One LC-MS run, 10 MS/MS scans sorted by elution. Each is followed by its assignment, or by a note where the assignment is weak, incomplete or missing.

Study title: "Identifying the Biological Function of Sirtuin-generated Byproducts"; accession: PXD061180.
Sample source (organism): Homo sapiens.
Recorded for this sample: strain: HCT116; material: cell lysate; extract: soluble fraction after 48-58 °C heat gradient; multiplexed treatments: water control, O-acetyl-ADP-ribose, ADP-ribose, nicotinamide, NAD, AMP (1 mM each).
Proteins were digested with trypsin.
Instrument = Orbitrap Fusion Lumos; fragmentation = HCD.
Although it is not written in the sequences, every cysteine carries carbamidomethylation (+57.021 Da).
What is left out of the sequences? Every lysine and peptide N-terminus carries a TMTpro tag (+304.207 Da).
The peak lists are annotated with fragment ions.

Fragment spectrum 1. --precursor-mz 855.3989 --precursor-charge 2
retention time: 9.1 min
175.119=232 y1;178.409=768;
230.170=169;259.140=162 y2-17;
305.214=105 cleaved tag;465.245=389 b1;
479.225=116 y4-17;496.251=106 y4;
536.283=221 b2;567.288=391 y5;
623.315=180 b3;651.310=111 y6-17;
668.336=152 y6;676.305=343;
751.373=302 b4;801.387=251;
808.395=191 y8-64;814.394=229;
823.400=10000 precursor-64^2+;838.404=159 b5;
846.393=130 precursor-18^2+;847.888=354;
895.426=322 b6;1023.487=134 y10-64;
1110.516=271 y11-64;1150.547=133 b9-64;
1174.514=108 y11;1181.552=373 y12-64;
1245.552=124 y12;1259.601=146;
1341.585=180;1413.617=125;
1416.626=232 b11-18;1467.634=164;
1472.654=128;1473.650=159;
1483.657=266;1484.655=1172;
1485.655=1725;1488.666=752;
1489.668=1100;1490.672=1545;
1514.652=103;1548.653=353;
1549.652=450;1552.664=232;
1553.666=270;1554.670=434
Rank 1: CASQSGM(ox)TAYGTR (good)
Formula: C62[13C]7H113N19[15N]2O25S2 | Precursor error: -0.1 ppm | Cleavages seen: 10 of 12 | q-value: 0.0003 | Observed mass: 1708.783 Da

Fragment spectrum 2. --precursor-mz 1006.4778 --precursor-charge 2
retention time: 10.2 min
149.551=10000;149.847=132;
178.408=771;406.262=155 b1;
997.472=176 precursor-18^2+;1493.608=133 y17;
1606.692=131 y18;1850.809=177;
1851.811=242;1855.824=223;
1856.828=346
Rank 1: TLSGSGSGSGSSYSGSSSR (tentative)
Observed mass: 2010.941 Da

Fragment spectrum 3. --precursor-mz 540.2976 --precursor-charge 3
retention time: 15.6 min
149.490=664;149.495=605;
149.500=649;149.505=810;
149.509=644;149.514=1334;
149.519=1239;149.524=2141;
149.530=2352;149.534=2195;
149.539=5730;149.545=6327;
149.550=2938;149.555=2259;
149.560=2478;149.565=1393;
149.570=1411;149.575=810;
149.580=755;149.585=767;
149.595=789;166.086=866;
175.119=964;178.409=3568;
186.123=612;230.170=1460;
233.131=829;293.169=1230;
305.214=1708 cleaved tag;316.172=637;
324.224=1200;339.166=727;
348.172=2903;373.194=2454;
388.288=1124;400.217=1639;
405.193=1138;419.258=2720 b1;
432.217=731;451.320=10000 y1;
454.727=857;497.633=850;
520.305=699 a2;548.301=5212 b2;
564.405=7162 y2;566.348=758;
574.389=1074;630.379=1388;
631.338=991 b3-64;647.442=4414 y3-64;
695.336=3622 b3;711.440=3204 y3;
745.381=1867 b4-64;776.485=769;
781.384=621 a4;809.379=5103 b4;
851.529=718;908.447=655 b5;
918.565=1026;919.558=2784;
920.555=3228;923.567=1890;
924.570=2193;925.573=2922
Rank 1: NEM(ox)NVM(ox)LK (firm)
Formula: C56[13C]14H121N13[15N]4O21S2 | Precursor error: -0.4 ppm | Cleavages seen: 7 of 7 | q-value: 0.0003 | Observed mass: 1617.871 Da

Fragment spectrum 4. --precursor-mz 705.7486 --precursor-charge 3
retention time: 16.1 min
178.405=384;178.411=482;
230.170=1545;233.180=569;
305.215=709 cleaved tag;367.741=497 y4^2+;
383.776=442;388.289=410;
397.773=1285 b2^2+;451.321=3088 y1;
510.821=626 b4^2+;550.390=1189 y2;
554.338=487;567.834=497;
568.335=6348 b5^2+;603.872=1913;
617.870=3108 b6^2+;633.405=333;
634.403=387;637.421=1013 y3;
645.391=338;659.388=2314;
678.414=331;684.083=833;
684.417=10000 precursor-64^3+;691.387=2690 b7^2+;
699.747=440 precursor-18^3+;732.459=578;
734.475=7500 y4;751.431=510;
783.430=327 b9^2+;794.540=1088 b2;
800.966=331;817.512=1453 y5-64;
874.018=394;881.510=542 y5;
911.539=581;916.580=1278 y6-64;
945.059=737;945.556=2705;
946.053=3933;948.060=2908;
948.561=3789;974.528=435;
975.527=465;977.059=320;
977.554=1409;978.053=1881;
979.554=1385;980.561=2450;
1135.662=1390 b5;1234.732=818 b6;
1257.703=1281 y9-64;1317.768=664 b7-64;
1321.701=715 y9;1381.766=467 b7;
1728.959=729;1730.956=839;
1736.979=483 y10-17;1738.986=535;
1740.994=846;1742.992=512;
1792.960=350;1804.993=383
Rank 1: GKPEDVM(ox)PSVK (firm)
Formula: C75[13C]21H162N16[15N]6O27S | Precursor error: +0.6 ppm | Cleavages seen: 8 of 10 | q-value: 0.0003 | Observed mass: 2114.224 Da

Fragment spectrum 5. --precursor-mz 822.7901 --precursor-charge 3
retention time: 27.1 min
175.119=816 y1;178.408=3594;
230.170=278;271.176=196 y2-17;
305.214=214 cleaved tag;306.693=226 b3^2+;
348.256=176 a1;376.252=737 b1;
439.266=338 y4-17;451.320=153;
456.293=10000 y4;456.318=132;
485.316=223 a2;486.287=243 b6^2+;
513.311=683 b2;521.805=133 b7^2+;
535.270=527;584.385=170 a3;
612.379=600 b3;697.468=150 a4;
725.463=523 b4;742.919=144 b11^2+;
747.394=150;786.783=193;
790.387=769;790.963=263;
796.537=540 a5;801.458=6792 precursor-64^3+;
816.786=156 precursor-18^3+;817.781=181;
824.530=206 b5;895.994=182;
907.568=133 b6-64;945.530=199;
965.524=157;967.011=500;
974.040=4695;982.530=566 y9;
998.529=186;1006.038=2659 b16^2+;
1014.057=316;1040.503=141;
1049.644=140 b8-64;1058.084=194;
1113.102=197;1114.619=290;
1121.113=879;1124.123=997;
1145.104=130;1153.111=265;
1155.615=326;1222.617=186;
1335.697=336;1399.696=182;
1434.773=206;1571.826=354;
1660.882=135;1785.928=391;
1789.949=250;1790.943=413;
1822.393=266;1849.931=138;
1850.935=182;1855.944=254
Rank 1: AHVIVM(ox)AATNRPNSIDPALR (firm)
Formula: C100[13C]7H181N31[15N]2O31S | Precursor error: -0.5 ppm | Cleavages seen: 10 of 19 | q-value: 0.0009 | Observed mass: 2465.348 Da

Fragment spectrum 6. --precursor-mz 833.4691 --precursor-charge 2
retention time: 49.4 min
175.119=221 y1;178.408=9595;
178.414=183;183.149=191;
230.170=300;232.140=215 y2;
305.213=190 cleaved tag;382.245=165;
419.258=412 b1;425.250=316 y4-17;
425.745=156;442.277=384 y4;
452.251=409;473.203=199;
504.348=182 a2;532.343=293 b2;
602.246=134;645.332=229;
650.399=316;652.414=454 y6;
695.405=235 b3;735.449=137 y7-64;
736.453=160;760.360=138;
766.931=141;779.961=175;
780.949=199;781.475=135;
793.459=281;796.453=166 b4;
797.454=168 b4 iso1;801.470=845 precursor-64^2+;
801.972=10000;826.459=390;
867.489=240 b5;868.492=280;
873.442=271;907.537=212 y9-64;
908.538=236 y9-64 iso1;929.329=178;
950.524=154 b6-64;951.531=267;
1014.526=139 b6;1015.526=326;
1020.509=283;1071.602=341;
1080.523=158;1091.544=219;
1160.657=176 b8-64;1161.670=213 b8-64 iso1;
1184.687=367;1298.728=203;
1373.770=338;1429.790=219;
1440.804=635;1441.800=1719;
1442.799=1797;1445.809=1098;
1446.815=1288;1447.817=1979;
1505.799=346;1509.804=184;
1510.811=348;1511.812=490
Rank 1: NLYTAM(ox)PLPIGR (good)
Formula: C69[13C]7H125N17[15N]2O20S | Precursor error: -0.5 ppm | Cleavages seen: 9 of 11 | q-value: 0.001 | Observed mass: 1664.924 Da
Probably co-isolated: M(ox)PPYDEQTQAFIDAAQEAR (3+, m/z 834.41): y6 645.332, y7 760.360, y8 873.442, y9 1020.509, y10 1091.544

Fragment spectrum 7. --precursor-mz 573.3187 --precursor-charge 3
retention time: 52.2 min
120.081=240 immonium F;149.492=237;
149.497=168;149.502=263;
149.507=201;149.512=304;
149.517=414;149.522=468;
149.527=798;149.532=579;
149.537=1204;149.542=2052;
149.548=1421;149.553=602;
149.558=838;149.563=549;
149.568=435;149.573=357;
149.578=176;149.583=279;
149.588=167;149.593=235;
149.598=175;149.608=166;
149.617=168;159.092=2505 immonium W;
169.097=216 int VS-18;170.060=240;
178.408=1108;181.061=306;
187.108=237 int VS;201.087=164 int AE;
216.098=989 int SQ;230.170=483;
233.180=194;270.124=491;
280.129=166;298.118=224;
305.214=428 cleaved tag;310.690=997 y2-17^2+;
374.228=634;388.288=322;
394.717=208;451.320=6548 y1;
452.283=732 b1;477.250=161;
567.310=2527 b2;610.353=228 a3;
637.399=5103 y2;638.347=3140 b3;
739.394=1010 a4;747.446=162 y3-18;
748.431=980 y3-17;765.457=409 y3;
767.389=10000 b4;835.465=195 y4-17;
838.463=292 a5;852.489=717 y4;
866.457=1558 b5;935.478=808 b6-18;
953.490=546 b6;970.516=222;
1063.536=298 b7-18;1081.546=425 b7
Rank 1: FDAEVSQWK (firm)
Formula: C67[13C]14H122N14[15N]4O22 | Precursor error: +0.6 ppm | Cleavages seen: 8 of 8 | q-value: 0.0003 | Observed mass: 1716.934 Da

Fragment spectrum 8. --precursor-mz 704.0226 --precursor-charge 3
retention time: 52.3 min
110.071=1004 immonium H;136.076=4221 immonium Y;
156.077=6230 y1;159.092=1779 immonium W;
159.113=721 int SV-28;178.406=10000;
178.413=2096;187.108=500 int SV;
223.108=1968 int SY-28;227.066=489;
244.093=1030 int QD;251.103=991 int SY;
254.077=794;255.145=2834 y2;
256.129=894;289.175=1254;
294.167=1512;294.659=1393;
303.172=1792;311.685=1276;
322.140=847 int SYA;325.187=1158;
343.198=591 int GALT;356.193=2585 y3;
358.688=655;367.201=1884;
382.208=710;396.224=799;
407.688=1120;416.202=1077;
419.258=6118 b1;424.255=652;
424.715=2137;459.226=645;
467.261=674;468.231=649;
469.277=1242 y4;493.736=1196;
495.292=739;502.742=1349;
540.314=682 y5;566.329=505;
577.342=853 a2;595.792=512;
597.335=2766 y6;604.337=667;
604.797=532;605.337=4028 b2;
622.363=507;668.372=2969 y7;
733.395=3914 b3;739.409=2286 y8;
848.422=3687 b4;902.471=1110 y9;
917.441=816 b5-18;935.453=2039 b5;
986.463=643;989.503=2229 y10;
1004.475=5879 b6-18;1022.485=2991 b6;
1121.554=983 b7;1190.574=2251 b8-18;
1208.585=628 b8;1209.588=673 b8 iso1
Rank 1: NWQDSSVSYAAGALTVH (firm)
Formula: C87[13C]7H141N23[15N]2O30 | Precursor error: +0.4 ppm | Cleavages seen: 16 of 16 | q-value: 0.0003 | Observed mass: 2109.046 Da

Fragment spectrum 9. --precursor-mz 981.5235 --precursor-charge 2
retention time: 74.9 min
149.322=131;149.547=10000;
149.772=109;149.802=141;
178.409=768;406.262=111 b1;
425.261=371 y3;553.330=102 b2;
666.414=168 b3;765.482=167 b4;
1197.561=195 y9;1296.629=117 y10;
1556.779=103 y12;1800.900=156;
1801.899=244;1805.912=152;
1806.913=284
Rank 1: TFLVWVNEEDHLR (good)
Formula: C84[13C]7H137N21[15N]2O25 | Precursor error: -0.4 ppm | Cleavages seen: 5 of 12 | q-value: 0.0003 | Observed mass: 1961.032 Da

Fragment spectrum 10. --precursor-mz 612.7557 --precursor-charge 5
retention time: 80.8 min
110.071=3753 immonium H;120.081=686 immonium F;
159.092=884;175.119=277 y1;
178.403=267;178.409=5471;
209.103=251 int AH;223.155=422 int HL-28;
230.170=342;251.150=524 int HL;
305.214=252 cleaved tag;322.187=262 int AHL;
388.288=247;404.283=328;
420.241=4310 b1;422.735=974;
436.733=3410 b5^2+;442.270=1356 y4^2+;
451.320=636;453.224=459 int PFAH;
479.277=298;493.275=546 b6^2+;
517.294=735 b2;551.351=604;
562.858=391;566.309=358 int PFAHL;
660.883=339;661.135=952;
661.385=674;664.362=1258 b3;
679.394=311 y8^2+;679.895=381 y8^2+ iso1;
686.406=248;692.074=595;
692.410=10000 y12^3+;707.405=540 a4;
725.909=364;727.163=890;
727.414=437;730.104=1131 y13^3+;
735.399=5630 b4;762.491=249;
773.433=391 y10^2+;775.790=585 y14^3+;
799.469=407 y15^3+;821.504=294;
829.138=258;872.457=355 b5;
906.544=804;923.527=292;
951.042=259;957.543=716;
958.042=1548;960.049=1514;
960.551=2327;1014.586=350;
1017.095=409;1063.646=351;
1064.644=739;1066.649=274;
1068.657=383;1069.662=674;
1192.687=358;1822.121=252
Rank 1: DPFAHLPKSTFVLDEFKR (firm)
Formula: C125[13C]21H226N28[15N]6O36 | Precursor error: -0.1 ppm | Cleavages seen: 10 of 17 | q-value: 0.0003 | Observed mass: 3058.742 Da